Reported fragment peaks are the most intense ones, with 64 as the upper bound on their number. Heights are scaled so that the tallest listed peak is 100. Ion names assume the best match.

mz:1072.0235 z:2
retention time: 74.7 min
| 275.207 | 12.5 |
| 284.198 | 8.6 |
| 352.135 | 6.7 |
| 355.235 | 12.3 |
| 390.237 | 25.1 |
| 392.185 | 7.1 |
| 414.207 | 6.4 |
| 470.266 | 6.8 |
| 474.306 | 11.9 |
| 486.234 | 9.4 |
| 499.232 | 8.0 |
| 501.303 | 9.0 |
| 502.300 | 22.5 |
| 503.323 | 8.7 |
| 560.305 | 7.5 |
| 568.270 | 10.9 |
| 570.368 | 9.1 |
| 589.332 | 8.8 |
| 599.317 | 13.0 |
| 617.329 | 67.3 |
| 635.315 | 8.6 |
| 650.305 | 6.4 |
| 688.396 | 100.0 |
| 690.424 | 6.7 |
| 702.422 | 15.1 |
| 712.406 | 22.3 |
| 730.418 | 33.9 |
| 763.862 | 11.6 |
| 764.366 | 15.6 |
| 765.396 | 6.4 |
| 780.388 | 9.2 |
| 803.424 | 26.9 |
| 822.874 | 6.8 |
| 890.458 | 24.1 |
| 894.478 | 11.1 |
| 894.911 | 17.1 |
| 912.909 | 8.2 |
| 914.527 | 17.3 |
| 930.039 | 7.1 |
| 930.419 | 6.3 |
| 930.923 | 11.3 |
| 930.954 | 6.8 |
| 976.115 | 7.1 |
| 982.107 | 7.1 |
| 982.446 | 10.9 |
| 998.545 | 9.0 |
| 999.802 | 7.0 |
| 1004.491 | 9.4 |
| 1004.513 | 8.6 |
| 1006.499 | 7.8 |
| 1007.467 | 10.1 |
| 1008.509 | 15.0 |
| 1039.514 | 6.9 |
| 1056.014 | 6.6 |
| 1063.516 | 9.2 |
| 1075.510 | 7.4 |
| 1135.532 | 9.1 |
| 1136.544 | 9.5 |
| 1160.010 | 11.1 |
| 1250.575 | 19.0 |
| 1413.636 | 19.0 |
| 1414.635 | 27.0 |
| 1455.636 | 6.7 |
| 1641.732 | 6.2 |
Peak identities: y2 at 275.207; b3 at 284.198; b4 at 355.235; y3 at 390.237; a5 at 474.306; b5 at 502.300; y4 at 503.323; y10++ at 568.270; a6 at 589.332; b6-H2O at 599.317; b6 at 617.329; y6 at 688.396; a7 at 702.422; b7-H2O at 712.406; b7 at 730.418; y13++ at 763.862; y13++ 13C at 764.366; y7 at 803.424; y8 at 890.458; y15++ at 894.911; y16++ at 930.419; y16++ 13C at 930.923; y9 at 1004.491; b9 at 1008.509; precursor-NH3++ at 1063.516; y10 at 1135.532; y10 13C at 1136.544; y11 at 1250.575; y12 at 1413.636; y12 13C at 1414.635; b13 at 1455.636; y14 at 1641.732
Peptide candidates: {"LGLAFDIYDMNSN[Deamidated]GQIDKK": 0.99}
Mods: deamidation on N13
Molecular formula: C94H147N23O32S
Calculated mass: 2142.0303 Da
Error: +1.0 ppm
Share of listed intensity explained: 70%
Cleavages seen: 14 of 18
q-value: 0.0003
Order not shown by the fragments: L1-L3, G14-Q15

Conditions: The sample was taken from Adineta vaga. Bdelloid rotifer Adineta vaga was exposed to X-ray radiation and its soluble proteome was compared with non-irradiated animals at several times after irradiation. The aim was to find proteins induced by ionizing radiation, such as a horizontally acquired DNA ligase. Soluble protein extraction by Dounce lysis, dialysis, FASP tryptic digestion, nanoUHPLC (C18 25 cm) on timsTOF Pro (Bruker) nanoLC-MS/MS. The sample: material: whole animal soluble protein extract. Digested with trypsin. These spectra were measured on timsTOF Pro.